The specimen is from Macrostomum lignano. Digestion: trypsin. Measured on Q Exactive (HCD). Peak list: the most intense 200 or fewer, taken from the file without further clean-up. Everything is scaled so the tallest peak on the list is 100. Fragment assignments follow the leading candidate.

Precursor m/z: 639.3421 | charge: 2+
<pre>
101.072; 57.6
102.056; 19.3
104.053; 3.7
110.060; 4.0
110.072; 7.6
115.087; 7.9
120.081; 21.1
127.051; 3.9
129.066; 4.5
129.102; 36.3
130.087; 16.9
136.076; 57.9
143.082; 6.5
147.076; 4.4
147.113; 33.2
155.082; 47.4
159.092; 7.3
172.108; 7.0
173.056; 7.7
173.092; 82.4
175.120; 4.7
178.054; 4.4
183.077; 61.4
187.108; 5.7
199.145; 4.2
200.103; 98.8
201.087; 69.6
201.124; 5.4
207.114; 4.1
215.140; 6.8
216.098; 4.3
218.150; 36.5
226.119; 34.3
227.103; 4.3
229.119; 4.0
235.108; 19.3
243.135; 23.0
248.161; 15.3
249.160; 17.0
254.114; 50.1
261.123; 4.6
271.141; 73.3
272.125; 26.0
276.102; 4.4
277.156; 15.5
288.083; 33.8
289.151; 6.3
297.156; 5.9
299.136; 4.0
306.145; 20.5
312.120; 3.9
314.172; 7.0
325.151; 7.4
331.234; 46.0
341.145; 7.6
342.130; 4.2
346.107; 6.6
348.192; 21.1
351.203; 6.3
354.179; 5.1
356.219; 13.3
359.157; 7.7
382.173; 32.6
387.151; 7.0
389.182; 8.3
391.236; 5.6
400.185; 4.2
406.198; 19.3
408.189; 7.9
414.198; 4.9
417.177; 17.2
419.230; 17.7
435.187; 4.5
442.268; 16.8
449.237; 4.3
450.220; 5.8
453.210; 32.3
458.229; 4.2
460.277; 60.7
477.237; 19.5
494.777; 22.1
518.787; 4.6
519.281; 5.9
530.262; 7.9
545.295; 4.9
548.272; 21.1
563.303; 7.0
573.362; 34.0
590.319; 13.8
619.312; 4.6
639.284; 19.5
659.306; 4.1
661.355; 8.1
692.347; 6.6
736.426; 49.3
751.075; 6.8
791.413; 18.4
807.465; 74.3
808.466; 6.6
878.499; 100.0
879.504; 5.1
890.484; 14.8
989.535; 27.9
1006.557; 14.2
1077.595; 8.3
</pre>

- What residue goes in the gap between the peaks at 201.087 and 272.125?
  A residue mass of 71.037, that of alanine (A), matches the observed gap of 71.038.

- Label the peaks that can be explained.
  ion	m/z
Imm-Q	101.07
a1	102.06
int(AA-CO)	115.09
y1-H2O	129.10
y1-NH3	130.09
Imm-Y	136.08
int(AA)	143.08
y1	147.11
int(AQ-CO)	172.11
a2	173.09
b2-H2O	183.08
int(AQ)	200.10
b2	201.09
y2-NH3	201.12
int(AY-CO)	207.11
int(IE-CO)	215.14
y2	218.15
int(AY)	235.11
int(IE)	243.14
int(YI-CO)	249.16
b3-H2O	254.11
int(AAQ)	271.14
b3	272.13
int(YI)	277.16
int(AAY)	306.15
int(ELA)	314.17
y3	331.23
int(AYI)	348.19
int(IEL)	356.22
b4-H2O	382.17
b4	400.19
int(YIE)	406.20
int(AAYI)	419.23
y4-H2O	442.27
b5-H2O	453.21
y4	460.28
int(AYIE)	477.24
y9-H2O++	494.78
int(YIEL)	519.28
y5	573.36
y6	736.43
y7	807.47
y7 isotope	808.47
y8	878.50
y8 isotope	879.50
y9-NH3	989.54
y9	1006.56
y10	1077.60

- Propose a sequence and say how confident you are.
  EAAQAAYIELAK
Match confidence: 99%

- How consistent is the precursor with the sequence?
  By calculation the m/z is 639.3404, which means an error of +2.6 ppm.

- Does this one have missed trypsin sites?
  None were missed.

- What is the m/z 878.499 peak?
  m/z 878.499 is due to y8, that is, the last 8 residues (AAYIELAK), charge 1+.